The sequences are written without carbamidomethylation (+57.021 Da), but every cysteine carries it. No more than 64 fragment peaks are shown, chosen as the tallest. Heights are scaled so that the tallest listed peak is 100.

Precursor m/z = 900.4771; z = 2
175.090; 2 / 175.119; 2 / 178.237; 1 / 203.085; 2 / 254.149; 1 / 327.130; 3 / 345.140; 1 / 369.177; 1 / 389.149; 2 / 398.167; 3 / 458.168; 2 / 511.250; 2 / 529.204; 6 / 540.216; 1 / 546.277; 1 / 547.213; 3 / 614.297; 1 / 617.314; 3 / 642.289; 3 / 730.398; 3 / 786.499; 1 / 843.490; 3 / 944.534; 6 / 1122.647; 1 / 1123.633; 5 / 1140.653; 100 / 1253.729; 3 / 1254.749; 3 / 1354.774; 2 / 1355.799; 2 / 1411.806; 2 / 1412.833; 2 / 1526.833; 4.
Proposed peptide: MAADGTIPVTLIASFHR
Confidence: confident, 99%
Chemical formula: C80H130N22O23S | Mass error: -0.2 ppm
Peak labels:
175.090 → a2
175.119 → y1
203.085 → b2
345.140 → internal ADGT
389.149 → b4
529.204 → b6-18
546.277 → y4
547.213 → b6
617.314 → y5
642.289 → b7-18
730.398 → y6
843.490 → y7
944.534 → y8
1122.647 → y10-18
1123.633 → y10-17
1140.653 → y10
1253.729 → y11
1354.774 → y12
1411.806 → y13
1526.833 → y14

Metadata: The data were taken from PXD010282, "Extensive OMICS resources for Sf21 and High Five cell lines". The study's record names Spodoptera frugiperda and Trichoplusia ni. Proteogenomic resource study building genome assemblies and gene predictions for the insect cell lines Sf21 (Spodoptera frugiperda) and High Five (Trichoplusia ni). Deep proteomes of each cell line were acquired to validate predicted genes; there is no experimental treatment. Sample conditions: strain: High Five; material: cells; extract: tryptic peptides, high pH reversed-phase prefractionated; method: MaxQuant Andromeda peak list, HCD FTMS. Cleavage enzyme: trypsin. The peak lists were processed by MaxQuant, which moves fragments of known charge to their 1+ m/z.